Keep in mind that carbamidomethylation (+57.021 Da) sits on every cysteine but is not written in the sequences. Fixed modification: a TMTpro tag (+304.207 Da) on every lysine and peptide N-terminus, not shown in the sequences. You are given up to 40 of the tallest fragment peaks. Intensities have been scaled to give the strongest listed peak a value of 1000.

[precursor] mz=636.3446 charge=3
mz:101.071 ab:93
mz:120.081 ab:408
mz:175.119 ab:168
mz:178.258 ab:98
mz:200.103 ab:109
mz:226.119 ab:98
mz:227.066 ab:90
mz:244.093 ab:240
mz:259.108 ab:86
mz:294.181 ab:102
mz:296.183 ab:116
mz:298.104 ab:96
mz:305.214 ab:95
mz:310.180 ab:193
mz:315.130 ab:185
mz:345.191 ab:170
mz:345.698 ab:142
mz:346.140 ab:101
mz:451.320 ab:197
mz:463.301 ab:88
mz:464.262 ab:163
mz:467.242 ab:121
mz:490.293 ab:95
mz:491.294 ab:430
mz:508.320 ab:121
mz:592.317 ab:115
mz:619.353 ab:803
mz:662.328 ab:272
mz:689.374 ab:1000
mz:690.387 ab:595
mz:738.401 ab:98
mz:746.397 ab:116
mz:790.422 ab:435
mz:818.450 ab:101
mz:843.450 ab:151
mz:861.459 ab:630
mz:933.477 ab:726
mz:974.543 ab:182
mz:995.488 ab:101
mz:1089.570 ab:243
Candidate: WQAQDLATPQAFAR [0.99]
Modifications: only the fixed ones; Elemental formula: C80[13C]7H132N22[15N]2O24; Calculated monoisotopic mass: 1906.0022 Da; Share of listed intensity explained: 77%; Cleavages seen: 11 of 13; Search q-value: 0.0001; Species: Mus musculus; Observed mass: 1906.012 Da
Fragment ions:
| m/z | ion |
|---|---|
| 101.071 | imm. Q |
| 120.081 | imm. F |
| 175.119 | y1 |
| 200.103 | internal-QA |
| 226.119 | internal-PQ |
| 244.093 | internal-QD |
| 305.214 | cleaved tag |
| 315.130 | internal-AQD |
| 345.191 | y6²⁺ |
| 463.301 | a1 |
| 464.262 | y4 |
| 491.294 | b1 |
| 592.317 | y5 |
| 619.353 | b2 |
| 689.374 | y6 |
| 690.387 | b3 |
| 790.422 | y7 |
| 818.450 | b4 |
| 843.450 | y8-H2O |
| 861.459 | y8 |
| 933.477 | b5 |
| 974.543 | y9 |
| 1089.570 | y10 |

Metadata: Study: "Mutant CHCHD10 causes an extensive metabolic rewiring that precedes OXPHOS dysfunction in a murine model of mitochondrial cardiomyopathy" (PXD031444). This sample is of Mus musculus origin. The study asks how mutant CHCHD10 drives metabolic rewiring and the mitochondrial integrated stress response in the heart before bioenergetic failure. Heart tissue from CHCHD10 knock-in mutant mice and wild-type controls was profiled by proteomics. Sample conditions: material: heart. Enzymatic digestion was performed using trypsin. Instrument: Orbitrap Fusion Lumos; fragmentation: HCD.